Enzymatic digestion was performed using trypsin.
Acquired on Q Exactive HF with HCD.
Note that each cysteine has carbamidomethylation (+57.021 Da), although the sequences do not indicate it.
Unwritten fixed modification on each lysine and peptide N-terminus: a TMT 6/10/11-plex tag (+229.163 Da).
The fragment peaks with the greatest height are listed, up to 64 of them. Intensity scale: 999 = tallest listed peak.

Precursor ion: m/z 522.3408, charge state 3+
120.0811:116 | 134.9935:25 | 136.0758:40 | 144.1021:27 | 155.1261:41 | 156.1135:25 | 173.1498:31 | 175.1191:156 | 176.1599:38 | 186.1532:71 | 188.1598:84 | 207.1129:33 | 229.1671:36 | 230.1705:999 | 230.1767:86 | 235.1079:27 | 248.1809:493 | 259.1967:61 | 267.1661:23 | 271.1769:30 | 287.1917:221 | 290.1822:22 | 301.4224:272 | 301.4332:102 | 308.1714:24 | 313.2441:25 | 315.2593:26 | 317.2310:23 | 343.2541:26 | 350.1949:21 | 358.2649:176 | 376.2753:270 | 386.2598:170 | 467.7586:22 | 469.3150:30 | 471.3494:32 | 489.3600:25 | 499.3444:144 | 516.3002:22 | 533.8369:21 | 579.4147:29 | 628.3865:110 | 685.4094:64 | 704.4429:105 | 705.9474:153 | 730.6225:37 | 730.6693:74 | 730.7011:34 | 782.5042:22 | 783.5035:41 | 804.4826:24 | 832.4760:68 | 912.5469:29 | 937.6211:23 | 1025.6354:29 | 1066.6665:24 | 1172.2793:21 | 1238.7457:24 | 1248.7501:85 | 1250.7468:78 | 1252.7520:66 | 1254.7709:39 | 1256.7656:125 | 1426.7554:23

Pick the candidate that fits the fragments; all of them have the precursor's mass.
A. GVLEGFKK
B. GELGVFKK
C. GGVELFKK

The answer is GVLEGFKK, option A.

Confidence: 99%
Marked peaks:
imm F	120.0811
cleaved tag	230.1705
a1	259.1967
b1	287.1917
a2	358.2649
y1	376.2753
b2	386.2598
y4++	469.3150
a3	471.3494
b3	499.3444
y5++	533.8369
b4	628.3865
b5	685.4094
a6	804.4826
b6	832.4760
y4	937.6211
y5	1066.6665